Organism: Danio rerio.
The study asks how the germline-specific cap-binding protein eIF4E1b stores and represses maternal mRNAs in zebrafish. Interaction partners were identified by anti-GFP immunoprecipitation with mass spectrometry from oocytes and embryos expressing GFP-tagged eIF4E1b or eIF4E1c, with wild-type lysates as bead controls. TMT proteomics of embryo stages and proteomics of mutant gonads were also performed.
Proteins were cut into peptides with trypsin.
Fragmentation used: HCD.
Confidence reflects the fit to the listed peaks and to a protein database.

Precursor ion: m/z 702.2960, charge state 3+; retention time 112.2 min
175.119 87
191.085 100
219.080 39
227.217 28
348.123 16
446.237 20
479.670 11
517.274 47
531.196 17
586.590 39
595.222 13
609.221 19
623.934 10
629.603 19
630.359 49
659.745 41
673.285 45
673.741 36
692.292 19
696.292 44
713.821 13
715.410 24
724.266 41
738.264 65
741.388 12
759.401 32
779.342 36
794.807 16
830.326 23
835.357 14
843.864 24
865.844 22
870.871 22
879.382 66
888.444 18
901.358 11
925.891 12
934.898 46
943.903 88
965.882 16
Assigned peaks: -
Rank 1: no reliable match
Precursor neutral mass: 2103.866 Da